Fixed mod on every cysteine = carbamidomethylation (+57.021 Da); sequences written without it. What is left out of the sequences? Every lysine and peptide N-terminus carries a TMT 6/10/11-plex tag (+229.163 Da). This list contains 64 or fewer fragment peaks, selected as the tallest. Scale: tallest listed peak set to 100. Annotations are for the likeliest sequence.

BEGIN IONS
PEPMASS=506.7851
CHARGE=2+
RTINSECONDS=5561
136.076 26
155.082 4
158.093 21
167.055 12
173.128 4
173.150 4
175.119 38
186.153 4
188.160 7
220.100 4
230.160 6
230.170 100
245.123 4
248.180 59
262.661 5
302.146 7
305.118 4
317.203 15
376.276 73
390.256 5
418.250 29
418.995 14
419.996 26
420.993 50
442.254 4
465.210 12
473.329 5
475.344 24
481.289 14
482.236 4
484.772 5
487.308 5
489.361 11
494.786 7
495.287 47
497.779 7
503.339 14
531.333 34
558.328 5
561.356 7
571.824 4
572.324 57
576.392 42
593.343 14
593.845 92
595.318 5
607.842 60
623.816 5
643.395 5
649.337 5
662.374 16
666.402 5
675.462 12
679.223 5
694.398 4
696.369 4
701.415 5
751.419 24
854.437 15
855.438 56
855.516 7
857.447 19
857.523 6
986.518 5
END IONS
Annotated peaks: 175.119 [y1+], 482.236 [y4+], 595.318 [y5+], 696.369 [y6+], 317.203 [b1+], 418.250 [b2+], 531.333 [b3+], 694.398 [b4+], 751.419 [b5+], 158.093 [y1-NH3+], 245.123 [y2-NH3+], 302.146 [y3-NH3+], 465.210 [y4-NH3+], 390.256 [a2+], 503.339 [a3+], 666.402 [a4+], 497.779 [prec-H2O++], 136.076 [immonium Y], 230.170 [tag ion]
Leading candidate: STIYGSR
P(correct): 99%
Molecular formula: C41[13C]4H74N11[15N]O14 | Calculated mass: 1011.5552 Da | Precursor error: +0.4 ppm | Backbone bonds with an ion: 6 of 6 | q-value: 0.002 | From protein: Inactive tyrosine-protein kinase transmembrane receptor ROR1 (ROR1, Q01973) | Protein positions: 109-115 | Species: Homo sapiens | Residues the ladder does not order: none

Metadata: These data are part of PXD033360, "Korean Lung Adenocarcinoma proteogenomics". Organism(s): Homo sapiens. Experimental condition: material: lung tissue; clinical group: never-smoker lung adenocarcinoma without EGFR or ALK alteration; extract: tryptic peptides, high-pH reversed-phase fraction, global proteome; fraction: 17. Protein digestion was performed with trypsin. Spectra were acquired by HCD fragmentation; the instrument was Q Exactive.